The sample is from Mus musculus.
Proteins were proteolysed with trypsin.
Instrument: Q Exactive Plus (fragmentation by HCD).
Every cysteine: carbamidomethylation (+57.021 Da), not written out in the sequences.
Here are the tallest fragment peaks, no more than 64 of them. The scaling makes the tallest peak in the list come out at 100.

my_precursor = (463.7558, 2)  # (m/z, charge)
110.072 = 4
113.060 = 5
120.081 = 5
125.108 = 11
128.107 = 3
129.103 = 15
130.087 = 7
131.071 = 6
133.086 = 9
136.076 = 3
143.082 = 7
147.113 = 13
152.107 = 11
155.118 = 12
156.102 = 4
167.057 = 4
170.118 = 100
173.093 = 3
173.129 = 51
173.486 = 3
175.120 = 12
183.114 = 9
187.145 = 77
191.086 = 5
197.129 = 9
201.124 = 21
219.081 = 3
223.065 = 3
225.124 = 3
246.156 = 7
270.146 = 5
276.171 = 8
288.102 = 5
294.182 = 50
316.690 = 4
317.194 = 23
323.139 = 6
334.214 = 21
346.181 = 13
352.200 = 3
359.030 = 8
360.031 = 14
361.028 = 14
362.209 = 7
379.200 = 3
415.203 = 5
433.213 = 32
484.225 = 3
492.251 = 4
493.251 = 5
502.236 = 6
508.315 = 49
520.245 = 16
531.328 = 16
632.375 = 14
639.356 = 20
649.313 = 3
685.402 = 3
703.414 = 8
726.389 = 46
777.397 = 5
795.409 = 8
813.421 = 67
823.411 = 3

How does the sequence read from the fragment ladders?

Precursor m/z 463.7558, charge 2+, neutral mass 925.497 Da.

y ladder from the C-terminus, baseline water + proton = 19.018:
y1 147.113: +128.095 = K
y2 294.182: +147.069 = F
y(n) 508.315: +214.133 = possibly L/I + T (order not shown)
y(n) 639.356: +131.041 = M
y(n) 726.389: +87.033 = S
y(n) 813.421: +87.032 = S
From the last y ion to the whole peptide (MH+): 113.08 = L/I

From these steps alone: LSSM[214.133]FK. L is written for L/I.

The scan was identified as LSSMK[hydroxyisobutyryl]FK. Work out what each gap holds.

K[hydroxyisobutyryl] weighs 214.132, for the gap of 214.133.
The peptide's calculated mass is 925.494 Da.

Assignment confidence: very likely
What each peak is: 120.081: F immonium, 129.103: y1-H2O, 130.087: y1-NH3, 147.113: y1, 173.129: a2, 183.114: b2-H2O, 201.124: b2, 270.146: b3-H2O, 276.171: y2-H2O, 294.182: y2, 415.203: int SMK[hydroxyisobutyryl]-H2O, 433.213: int SMK[hydroxyisobutyryl], 493.251: int MK[hydroxyisobutyryl]F, 508.315: y3, 520.245: int SSMK[hydroxyisobutyryl], 639.356: y4, 726.389: y5, 795.409: y6-H2O, 813.421: y6